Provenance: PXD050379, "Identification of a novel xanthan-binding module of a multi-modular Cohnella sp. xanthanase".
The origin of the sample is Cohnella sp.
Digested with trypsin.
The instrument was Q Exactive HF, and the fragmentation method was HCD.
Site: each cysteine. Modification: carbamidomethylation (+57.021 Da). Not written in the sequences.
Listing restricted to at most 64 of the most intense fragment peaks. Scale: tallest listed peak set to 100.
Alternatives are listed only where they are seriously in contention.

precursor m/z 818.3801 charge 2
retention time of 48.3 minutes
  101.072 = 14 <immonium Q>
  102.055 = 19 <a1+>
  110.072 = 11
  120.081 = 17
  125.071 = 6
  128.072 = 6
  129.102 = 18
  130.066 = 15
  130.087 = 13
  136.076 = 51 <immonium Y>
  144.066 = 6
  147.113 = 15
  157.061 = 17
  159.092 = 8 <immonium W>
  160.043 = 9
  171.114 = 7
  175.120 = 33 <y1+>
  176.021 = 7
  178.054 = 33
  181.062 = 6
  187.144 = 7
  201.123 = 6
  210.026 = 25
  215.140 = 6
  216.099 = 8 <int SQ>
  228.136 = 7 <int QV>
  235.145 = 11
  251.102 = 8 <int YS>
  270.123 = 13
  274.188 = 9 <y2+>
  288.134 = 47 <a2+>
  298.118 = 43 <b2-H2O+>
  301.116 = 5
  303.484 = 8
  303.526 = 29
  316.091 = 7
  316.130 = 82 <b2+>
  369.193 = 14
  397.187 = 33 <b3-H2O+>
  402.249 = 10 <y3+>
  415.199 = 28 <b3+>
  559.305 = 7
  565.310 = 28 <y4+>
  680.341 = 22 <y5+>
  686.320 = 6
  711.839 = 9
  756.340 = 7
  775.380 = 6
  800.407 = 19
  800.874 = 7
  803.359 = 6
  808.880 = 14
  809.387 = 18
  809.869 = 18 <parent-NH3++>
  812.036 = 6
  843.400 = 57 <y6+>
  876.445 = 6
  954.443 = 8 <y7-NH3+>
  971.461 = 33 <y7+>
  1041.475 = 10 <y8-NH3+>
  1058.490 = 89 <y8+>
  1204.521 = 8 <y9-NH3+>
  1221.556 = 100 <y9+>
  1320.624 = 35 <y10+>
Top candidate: EWVYSQYDYQVR - almost certain
Mods: none
Formula: C76H102N18O23
Intensity explained: 65%
Bonds covered: 10 of 11
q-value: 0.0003
Precursor neutral mass: 1634.746 Da